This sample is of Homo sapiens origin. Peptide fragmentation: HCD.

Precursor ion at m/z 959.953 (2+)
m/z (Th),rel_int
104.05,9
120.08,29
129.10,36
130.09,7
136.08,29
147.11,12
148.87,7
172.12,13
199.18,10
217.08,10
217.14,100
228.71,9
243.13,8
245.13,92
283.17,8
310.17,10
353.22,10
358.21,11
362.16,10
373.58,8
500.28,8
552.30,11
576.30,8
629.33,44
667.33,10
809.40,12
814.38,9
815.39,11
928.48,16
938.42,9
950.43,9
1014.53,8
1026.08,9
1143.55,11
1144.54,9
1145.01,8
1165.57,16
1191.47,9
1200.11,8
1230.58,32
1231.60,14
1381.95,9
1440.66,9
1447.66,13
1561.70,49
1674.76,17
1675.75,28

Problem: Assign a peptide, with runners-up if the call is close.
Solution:
  MLIDDTSSEIFDELYK | 99%

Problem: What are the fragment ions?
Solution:
mz,ion
104.05,immonium M
120.08,immonium F
129.10,y1-18
130.09,y1-17
136.08,immonium Y
147.11,y1
217.08,int DT
217.14,a2
243.13,int EI
245.13,b2
310.17,y2
358.21,b3
552.30,y4
667.33,y5
814.38,y6
1143.55,y9
1230.58,y10
1561.70,y13
1674.76,y14
1675.75,y14+i

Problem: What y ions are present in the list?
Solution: y1, y2, y4, y5, y6, y9, y10, y13 and y14.

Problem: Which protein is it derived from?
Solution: Tumor necrosis factor alpha-induced protein 8-like protein 3 (TNFAIP8L3, Q5GJ75), residues 135 to 150.

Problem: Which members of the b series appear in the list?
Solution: b2 and b3.

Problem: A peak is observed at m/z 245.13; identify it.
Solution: The signal at m/z 245.13 is annotated b2: the first 2 residues (ML), charge 1+.